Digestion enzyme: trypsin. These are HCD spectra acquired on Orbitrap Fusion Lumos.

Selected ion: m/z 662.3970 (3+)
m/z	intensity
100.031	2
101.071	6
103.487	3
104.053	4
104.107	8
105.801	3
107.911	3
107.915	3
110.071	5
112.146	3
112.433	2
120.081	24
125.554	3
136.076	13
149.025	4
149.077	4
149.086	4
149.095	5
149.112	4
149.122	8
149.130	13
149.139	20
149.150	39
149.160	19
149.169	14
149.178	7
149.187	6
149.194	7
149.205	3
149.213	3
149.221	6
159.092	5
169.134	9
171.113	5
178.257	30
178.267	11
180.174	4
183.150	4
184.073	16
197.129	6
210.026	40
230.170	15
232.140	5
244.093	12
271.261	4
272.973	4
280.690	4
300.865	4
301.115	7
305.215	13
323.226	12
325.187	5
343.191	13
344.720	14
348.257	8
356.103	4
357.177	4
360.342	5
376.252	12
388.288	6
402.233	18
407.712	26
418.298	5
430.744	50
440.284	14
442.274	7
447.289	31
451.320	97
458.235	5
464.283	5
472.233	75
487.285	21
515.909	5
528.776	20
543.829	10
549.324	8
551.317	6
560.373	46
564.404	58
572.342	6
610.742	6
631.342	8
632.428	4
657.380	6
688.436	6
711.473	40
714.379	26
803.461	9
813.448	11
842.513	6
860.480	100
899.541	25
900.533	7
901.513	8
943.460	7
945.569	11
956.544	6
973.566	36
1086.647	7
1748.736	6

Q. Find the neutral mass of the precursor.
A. The calculation (m/z − 1.00728) × 3 returns 1984.169 Da.

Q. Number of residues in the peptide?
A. Residue count: 13.

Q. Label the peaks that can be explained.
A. 860.480 b6; 451.320 y1; 564.404 y2; 560.373 b3; 711.473 y3; 973.566 b7; 447.289 b2; 899.541 y5; 120.081 F immonium; 305.215 cleaved tag; 376.252 b1; 945.569 a7; 803.461 b5; 348.257 a1; 1086.647 b8; 301.115 internal QDG; 956.544 b7-NH3; 688.436 b4; 101.071 Q immonium; 842.513 y4; 357.177 internal IQD; 104.053 M immonium

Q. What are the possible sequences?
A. [TMTpro]-AAIQDGLLGMFLK[TMTpro] (99%)